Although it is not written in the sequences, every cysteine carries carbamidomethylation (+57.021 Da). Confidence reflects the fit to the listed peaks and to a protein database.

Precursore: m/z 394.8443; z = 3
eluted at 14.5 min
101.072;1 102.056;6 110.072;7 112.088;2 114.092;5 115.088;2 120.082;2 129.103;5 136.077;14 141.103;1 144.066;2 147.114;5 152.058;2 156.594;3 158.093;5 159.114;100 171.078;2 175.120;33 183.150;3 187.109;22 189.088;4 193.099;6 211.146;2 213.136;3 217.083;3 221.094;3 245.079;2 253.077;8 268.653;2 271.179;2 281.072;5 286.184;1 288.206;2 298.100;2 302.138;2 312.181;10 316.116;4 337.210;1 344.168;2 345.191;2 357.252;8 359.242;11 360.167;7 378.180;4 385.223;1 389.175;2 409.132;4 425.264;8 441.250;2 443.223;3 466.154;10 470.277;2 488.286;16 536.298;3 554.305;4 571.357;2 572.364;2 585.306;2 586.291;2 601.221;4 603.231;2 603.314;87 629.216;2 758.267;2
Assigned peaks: 175.12 (y1), 312.18 (y2), 156.59 (y2++), 425.26 (y3), 213.14 (y3++), 554.31 (y4), 443.22 (y7++), 298.10 (b2), 409.13 (b3), 466.15 (b4), 629.22 (b5), 758.27 (b6), 158.09 (y1-NH3), 536.30 (y4-H2O), 268.65 (y4-H2O++), 601.22 (a5), 389.18 (p-NH3+++), 102.06 (Imm-E), 110.07 (Imm-H), 112.09 (Imm-R-NH3), 136.08 (Imm-Y)
First choice: CHQ[-17.0265]GYELHR [75%] / none of these [25%]

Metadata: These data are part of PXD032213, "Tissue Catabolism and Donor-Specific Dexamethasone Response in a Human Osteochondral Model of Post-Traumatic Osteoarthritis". Sample: Homo sapiens. Conditions of this sample: material: explant culture medium; clinical group: normal (Collins grade 0-1); treatment: mechanical injury + TNF-alpha/IL-6/sIL-6R; dose: 60% strain impact; 25 ng/mL TNF-alpha + 50 ng/mL IL-6 + 250 ng/mL sIL-6R; time: pooled medium days 3-21; medium: low-glucose phenol red-free DMEM. Digest: trypsin. MS/MS on Q Exactive HF-X, fragmentation by HCD.